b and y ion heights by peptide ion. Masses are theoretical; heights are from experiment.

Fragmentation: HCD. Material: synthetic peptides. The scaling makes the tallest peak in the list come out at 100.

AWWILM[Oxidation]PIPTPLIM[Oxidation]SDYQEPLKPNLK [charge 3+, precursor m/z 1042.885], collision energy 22
pic 258.124 / 6 <b2>; pic 444.203 / 23 <b3>; pic 471.293 / 6 <y4>; pic 557.287 / 18 <b4>; pic 670.371 / 13 <b5>; pic 809.524 / 3 <y7>; pic 817.407 / 28 <b6>; pic 951.506 / 5 <y16 2+>;
pic 1027.543 / 3 <b8>; pic 1050.556 / 28 <y18 2+>; pic 1107.098 / 3 <y19 2+>; pic 1124.596 / 2 <b9>; pic 1155.624 / 100 <y20 2+>; pic 1229.142 / 31 <y21 2+>; pic 1285.684 / 21 <y22 2+>; pic 1342.226 / 7 <y23 2+>;
pic 1435.781 / 2 <b12>

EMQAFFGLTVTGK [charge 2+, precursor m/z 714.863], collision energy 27
pic 147.113 / 4 <y1>; pic 204.134 / 12 <y2>; pic 261.090 / 8 <b2>; pic 305.182 / 28 <y3>; pic 389.149 / 21 <b3>; pic 404.250 / 10 <y4>; pic 411.740 / 2 <y8 2+>; pic 460.186 / 15 <b4>;
pic 485.274 / 2 <y9 2+>; pic 505.298 / 24 <y5>; pic 584.822 / 7 <y11 2+>; pic 607.254 / 9 <b5>; pic 618.382 / 10 <y6>; pic 650.342 / 3 <y12 2+>; pic 675.404 / 71 <y7>; pic 754.323 / 3 <b6>;
pic 822.472 / 100 <y8>; pic 969.540 / 78 <y9>; pic 1040.578 / 71 <y10>; pic 1168.636 / 26 <y11>

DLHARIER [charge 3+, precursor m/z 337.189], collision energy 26
pic 175.119 / 5 <y1>; pic 287.177 / 3 <y4 2+>; pic 304.162 / 2 <y2>; pic 322.696 / 37 <y5 2+>; pic 366.177 / 2 <b3>; pic 391.225 / 100 <y6 2+>; pic 417.246 / 2 <y3>; pic 447.767 / 6 <y7 2+>

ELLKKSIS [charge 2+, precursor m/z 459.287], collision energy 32
pic 106.050 / 40 <y1>; pic 219.134 / 17 <y2>; pic 243.134 / 63 <b2>; pic 281.682 / 3 <y5 2+>; pic 338.224 / 33 <y6 2+>; pic 350.224 / 2 <b6 2+>; pic 356.218 / 5 <b3>; pic 394.766 / 49 <y7 2+>;
pic 406.766 / 20 <b7 2+>; pic 434.261 / 76 <y4>; pic 484.313 / 3 <b4>; pic 562.356 / 100 <y5>; pic 612.408 / 11 <b5>; pic 675.440 / 89 <y6>; pic 699.440 / 22 <b6>; pic 788.524 / 5 <y7>;
pic 812.524 / 4 <b7>

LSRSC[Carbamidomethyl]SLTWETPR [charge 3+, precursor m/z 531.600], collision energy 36
pic 175.119 / 46 <y1>; pic 201.123 / 16 <b2>; pic 272.172 / 29 <y2>; pic 357.224 / 7 <b3>; pic 373.219 / 47 <y3>; pic 453.229 / 7 <b8 2+>; pic 502.262 / 100 <y4>; pic 604.287 / 9 <b5>;
pic 688.341 / 97 <y5>; pic 691.319 / 68 <b6>; pic 789.389 / 75 <y6>; pic 804.403 / 27 <b7>; pic 905.451 / 18 <b8>

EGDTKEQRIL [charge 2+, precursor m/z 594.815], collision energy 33
pic 132.102 / 8 <y1>; pic 187.071 / 5 <b2>; pic 245.186 / 6 <y2>; pic 302.098 / 23 <b3>; pic 393.745 / 26 <y6 2+>; pic 401.287 / 13 <y3>; pic 403.146 / 12 <b4>; pic 444.269 / 51 <y7 2+>;
pic 472.725 / 49 <b8 2+>; pic 501.783 / 9 <y8 2+>; pic 529.267 / 14 <b9 2+>; pic 529.346 / 57 <y4>; pic 530.293 / 26 <y9 2+>; pic 658.388 / 100 <y5>; pic 660.284 / 8 <b6>; pic 786.483 / 39 <y6>;
pic 887.531 / 22 <y7>; pic 1002.558 / 6 <y8>; pic 1059.579 / 10 <y9>

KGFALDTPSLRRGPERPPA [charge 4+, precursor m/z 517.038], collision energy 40
pic 186.124 / 4 <b2>; pic 187.108 / 11 <y2>; pic 284.160 / 19 <y3>; pic 333.192 / 2 <b3>; pic 404.229 / 5 <b4>; pic 440.262 / 10 <y4>; pic 444.921 / 14 <y12 3+>; pic 467.265 / 3 <b13 3+>;
pic 478.604 / 100 <y13 3+>; pic 516.946 / 5 <y14 3+>; pic 518.294 / 2 <y9 2+>; pic 554.641 / 11 <y15 3+>; pic 569.304 / 2 <y5>; pic 578.320 / 25 <y16 3+>; pic 618.352 / 4 <y11 2+>; pic 627.343 / 17 <y17 3+>;
pic 632.340 / 13 <b6>; pic 646.350 / 62 <y18 3+>; pic 659.366 / 5 <b18 3+>; pic 666.357 / 3 <y6>; pic 666.878 / 9 <y12 2+>; pic 717.402 / 22 <y13 2+>; pic 723.378 / 8 <y7>; pic 774.916 / 10 <y14 2+>;
pic 831.458 / 8 <y15 2+>; pic 866.976 / 8 <y16 2+>

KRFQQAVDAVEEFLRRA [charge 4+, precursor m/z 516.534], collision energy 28
pic 280.669 / 3 <b4 2+>; pic 331.708 / 4 <y5 2+>; pic 344.698 / 4 <b5 2+>; pic 380.217 / 16 <b6 2+>; pic 396.230 / 9 <y6 2+>; pic 429.751 / 15 <b7 2+>; pic 435.570 / 3 <y11 3+>; pic 460.751 / 4 <y7 2+>;
pic 487.264 / 6 <b8 2+>; pic 510.285 / 11 <y8 2+>; pic 522.783 / 4 <b9 2+>; pic 545.804 / 22 <y9 2+>; pic 560.330 / 2 <b4>; pic 572.317 / 1 <b10 2+>; pic 603.317 / 100 <y10 2+>; pic 636.838 / 3 <b11 2+>;
pic 645.678 / 6 <y16 3+>; pic 652.852 / 54 <y11 2+>; pic 688.370 / 28 <y12 2+>; pic 701.360 / 2 <b12 2+>; pic 752.399 / 5 <y13 2+>; pic 759.426 / 3 <b6>